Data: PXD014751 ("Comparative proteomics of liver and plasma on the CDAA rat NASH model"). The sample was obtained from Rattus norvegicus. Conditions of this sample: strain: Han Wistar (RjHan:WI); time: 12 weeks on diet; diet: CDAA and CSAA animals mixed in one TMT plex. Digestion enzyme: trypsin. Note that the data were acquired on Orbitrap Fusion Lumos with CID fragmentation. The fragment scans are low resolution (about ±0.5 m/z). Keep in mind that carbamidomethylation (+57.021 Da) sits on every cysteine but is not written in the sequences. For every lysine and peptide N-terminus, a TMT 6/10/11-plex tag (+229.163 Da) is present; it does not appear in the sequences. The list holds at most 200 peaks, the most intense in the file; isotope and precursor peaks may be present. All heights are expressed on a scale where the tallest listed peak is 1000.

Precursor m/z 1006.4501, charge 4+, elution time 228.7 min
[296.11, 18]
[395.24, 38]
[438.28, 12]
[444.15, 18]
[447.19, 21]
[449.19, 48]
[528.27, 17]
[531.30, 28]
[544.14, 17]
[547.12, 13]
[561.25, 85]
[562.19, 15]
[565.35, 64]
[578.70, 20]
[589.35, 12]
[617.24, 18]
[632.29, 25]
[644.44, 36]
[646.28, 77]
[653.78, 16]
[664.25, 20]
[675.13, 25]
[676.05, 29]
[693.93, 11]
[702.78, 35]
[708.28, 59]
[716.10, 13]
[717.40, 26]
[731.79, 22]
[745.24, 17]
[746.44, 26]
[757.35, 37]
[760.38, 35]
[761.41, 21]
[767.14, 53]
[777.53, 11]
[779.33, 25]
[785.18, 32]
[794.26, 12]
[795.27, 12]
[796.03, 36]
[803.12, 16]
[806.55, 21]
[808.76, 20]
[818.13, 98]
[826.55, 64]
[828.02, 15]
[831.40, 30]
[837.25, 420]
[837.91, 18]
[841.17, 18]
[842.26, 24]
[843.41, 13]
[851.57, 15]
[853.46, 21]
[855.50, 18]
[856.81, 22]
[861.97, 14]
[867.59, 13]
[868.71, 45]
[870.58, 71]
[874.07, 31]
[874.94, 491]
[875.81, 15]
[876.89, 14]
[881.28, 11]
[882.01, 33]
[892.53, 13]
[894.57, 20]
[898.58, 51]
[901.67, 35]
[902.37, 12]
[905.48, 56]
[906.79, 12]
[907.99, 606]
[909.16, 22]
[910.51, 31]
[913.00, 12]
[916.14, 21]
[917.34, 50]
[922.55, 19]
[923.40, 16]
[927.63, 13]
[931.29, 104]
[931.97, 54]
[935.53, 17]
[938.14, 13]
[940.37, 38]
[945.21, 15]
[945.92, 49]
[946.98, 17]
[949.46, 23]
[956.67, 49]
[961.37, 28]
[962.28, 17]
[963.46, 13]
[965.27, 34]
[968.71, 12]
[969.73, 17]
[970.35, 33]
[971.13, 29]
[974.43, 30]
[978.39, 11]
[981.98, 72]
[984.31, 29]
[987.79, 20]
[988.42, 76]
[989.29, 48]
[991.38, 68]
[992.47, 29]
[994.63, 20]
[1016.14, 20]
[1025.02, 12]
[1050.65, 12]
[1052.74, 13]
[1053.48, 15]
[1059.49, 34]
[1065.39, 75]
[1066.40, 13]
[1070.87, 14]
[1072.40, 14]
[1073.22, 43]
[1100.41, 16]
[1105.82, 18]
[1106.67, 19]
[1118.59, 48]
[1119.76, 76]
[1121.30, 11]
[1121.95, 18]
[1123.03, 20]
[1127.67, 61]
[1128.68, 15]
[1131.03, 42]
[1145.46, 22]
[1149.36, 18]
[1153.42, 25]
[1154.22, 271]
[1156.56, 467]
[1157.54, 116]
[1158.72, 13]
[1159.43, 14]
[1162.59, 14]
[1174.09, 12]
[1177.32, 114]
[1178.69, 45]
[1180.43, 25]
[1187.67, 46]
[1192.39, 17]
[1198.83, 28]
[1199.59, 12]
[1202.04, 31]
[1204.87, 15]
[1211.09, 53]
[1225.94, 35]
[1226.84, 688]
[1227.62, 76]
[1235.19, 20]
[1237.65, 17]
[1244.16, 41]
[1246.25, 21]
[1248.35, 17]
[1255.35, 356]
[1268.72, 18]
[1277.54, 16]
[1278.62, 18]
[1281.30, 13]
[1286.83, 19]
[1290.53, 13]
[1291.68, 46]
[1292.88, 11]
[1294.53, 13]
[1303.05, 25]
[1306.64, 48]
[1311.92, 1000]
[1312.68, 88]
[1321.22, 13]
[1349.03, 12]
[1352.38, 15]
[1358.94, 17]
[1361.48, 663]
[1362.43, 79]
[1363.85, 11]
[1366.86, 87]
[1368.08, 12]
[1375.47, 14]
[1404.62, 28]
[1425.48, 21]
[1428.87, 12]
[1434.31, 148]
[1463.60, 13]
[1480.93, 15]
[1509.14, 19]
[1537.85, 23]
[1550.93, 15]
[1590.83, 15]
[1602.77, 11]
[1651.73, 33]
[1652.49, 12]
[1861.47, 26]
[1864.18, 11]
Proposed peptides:
#1 QCACAEDQVLDADGVTCLANPSYVPPPQCQPGEF (0.60)
Fragment matches: y4 449.19 | y9 1059.49 | y10 1156.56 | y11 1255.35 | y25 2+ 1366.86 | b6 949.46 | b9 1291.68 | b10 1404.62 | b19 2+ 1154.22 | b24 2+ 1434.31 | a3 561.25 | b6-H2O or b15 2+ 931.29 | y10 M+1 1157.54